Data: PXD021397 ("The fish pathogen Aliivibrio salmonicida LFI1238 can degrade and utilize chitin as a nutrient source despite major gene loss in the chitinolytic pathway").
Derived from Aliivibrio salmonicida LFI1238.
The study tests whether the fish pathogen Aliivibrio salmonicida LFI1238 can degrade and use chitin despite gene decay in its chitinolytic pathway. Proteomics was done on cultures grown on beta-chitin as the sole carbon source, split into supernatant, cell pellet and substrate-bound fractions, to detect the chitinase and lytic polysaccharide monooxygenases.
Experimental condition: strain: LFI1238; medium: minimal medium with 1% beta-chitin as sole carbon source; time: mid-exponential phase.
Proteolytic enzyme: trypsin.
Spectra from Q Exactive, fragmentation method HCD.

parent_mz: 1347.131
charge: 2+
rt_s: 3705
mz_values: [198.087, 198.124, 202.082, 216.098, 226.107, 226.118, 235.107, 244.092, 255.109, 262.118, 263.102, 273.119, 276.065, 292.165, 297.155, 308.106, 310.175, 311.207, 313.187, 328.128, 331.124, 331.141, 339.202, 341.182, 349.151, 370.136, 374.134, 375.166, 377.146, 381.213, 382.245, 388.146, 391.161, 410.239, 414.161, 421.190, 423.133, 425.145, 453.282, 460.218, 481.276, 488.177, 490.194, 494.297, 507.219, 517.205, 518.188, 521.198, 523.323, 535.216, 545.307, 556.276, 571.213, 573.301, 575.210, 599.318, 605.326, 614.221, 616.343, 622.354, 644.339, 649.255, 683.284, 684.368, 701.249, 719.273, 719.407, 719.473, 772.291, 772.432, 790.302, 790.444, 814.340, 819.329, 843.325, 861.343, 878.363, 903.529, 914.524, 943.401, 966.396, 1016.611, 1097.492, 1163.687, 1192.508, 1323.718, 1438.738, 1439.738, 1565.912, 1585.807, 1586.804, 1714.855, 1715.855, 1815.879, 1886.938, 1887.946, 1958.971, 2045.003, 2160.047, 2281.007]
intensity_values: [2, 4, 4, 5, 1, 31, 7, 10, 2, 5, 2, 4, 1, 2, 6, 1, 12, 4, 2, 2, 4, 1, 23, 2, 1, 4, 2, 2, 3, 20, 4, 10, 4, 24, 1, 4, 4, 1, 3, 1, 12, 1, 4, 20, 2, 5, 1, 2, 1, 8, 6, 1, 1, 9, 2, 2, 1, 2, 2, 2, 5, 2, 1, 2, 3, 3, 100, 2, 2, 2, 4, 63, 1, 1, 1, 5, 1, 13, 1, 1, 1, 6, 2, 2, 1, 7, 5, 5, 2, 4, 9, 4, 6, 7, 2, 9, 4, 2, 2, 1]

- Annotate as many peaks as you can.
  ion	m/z
y2	310.175
y3	381.213
y4	494.297
y5	622.354
y6	719.407
y7	790.444
y8	903.529
y9	1016.611
y10	1163.687
y11	1323.718
y12	1438.738
y13	1585.807
y14	1714.855
y16	1886.938
y18	2045.003
b3	273.119
b4	388.146
b5	535.216
b6	649.255
b9	878.363
y2-H2O	292.165
y5-NH3	605.326
b3-H2O	255.109
b4-H2O	370.136
b5-H2O	517.205
b5-NH3	518.188
b8-NH3	790.302
b9-NH3	861.343
a5	507.219
int. SQ-H2O	198.087
int. PQ-CO	198.124
int. NS	202.082
int. SQ	216.098
int. PQ	226.118
int. AY	235.107
int. QD	244.092
int. FN	262.118
int. DF	263.102
int. DC[Carbamidomethyl]	276.065
int. APQ	297.155
int. C[Carbamidomethyl]F	308.106
int. QIA	313.187
int. SQD	331.124
int. FNS-H2O	331.141
int. PQI	339.202
int. FNS	349.151
int. DFN	377.146
int. QDF	391.161
int. IAPQ	410.239
int. C[Carbamidomethyl]FL	421.190
int. FDC[Carbamidomethyl]	423.133
int. PQIAY	573.301
y12+i	1439.738
y14+i	1715.855

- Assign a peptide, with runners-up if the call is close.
  - GSQDFNSAATEFDC[Carbamidomethyl]FLIAPQIAYK: confident